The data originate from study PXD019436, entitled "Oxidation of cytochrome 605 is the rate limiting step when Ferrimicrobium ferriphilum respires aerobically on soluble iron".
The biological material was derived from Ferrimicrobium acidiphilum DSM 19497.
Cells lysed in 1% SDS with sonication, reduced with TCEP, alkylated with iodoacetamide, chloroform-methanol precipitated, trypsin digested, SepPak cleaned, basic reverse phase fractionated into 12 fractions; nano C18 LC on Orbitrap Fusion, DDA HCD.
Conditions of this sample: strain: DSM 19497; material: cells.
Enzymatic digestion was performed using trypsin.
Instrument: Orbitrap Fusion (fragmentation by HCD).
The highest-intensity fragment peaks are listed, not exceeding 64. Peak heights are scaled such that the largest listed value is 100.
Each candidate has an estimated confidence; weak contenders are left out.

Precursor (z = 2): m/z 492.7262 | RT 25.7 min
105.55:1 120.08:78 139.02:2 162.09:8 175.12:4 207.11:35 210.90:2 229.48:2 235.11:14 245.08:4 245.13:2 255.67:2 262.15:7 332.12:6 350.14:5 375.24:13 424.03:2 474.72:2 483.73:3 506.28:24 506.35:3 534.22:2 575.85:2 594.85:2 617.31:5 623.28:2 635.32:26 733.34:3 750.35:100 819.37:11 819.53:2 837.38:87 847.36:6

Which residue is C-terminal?
It is arginine (R).

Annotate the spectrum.
175.12 → y1
262.15 → y2
375.24 → y3
506.28 → y4
635.32 → y5
750.35 → y6
837.38 → y7
235.11 → b2
350.14 → b3
245.13 → y2-NH3
617.31 → y5-H2O
819.37 → y7-H2O
332.12 → b3-H2O
207.11 → a2
483.73 → parent-H2O^2
245.08 → int. DE
120.08 → F immonium

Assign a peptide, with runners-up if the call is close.
FSDEMLSR
Assignment confidence: 0.99
Could also be: -

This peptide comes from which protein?
NADH-quinone oxidoreductase subunit E (nuoE, A0A0D8FWK8), residues 4 to 11.

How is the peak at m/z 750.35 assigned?
That's y6 at m/z 750.35, in other words the last 6 residues (DEMLSR), charge 1+.

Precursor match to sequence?
Computed m/z 492.7264, giving -0.4 ppm error.

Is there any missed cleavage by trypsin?
No site was missed.